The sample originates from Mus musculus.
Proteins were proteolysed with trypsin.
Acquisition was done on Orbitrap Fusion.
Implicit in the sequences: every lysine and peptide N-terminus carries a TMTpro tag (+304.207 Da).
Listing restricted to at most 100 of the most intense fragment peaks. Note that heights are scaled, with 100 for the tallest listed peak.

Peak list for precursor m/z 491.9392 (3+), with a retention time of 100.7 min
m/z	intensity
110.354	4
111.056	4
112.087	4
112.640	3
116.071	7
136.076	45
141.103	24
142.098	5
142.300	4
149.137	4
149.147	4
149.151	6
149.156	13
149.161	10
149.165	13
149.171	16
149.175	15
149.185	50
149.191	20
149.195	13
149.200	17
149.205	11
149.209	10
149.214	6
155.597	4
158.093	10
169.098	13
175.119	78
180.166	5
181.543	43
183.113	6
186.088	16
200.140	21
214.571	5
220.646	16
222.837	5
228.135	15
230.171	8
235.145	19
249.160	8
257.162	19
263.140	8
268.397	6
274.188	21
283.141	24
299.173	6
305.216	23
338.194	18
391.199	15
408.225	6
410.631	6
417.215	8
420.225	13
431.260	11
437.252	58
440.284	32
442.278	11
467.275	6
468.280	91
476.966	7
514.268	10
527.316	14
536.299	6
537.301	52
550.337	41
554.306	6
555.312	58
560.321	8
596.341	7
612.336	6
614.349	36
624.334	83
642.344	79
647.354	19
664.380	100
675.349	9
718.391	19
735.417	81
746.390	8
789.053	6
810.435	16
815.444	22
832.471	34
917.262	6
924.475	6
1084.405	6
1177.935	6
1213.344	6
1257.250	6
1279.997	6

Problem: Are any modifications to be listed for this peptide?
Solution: No, none to report.

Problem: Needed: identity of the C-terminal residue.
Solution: Arginine (R).

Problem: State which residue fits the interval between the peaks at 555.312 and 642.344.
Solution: Here the gap is 87.032, a match for serine (S) with its residue mass of 87.032.

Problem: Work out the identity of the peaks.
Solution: y5 = 664.380, b1 = 468.280, b3-H2O = 624.334, y6 = 735.417, b3 = 642.344, y1 = 175.119, y3 = 437.252, b2 = 555.312, b2-H2O = 537.301, immonium Y = 136.076, y4 = 550.337, a3 = 614.349, y7 = 832.471, a1 = 440.284, PAN internal = 283.141, PA-CO internal = 141.103, whole tag = 305.216, y7-NH3 = 815.444, NL-CO internal = 200.140, y2 = 274.188, y2-NH3 = 257.162, YV-CO internal = 235.145, y5-NH3 = 647.354, y6-NH3 = 718.391, AN internal = 186.088, b5 = 810.435, NLY internal = 391.199, NL internal = 228.135, a2 = 527.316, y3-NH3 = 420.225, PA internal = 169.098, y1-NH3 = 158.093, YV internal = 263.140, y7-NH3++ = 408.225, b6 = 924.475, ANL internal = 299.173, immonium R-NH3 = 112.087

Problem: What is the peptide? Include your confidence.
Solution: YSSPANLYVR
Certainty: 99%
Other possibilities: -

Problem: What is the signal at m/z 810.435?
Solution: m/z 810.435 is identified as b5, representing the first 5 residues (YSSPA), charge 1+.